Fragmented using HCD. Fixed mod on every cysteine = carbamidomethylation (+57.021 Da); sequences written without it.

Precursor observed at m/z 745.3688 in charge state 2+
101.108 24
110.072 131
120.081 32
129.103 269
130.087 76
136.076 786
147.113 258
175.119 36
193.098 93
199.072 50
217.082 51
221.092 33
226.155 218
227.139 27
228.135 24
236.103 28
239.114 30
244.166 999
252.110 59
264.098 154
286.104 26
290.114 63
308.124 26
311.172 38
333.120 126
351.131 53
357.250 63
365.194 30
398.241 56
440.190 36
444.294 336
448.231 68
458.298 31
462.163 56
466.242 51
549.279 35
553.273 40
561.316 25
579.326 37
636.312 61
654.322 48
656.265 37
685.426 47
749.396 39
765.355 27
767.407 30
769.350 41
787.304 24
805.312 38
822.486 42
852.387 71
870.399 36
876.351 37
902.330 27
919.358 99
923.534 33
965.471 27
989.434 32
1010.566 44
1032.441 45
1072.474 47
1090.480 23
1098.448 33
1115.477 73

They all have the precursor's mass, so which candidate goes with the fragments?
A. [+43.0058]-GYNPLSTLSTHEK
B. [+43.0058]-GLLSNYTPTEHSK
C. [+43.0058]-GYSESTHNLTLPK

The peptide is [+43.0058]-GYSESTHNLTLPK (C). The counts of b and y ions that match are 2 for A, 1 for B and 13 for C.

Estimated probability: 99%
Peaks accounted for: y(2) 244.166; imm Y 136.076; y(1)-H2O 129.103; y(1) 147.113; y(2)-H2O 226.155; b(2) 264.098; imm H 110.072; b(3)-H2O 333.120; b(8) 919.358; y(1)-NH3 130.087; b(10)-H2O 1115.477; y(3) 357.250; HN internal 252.110; b(4)-H2O 462.163; b(3) 351.131; SE internal 217.082; THNL internal 466.242; SE-H2O internal 199.072; y(6) 685.426; b(9) 1032.441; y(9) 1010.566; y(7) 822.486; b(7) 805.312; STHN internal 440.190; y(8) 923.534; y(4) 458.298; HNL internal 365.194; TH internal 239.114; a(2) 236.103; b(8)-NH3 902.330; y(2)-NH3 227.139; imm K 101.108; b(7)-H2O 787.304; NL internal 228.135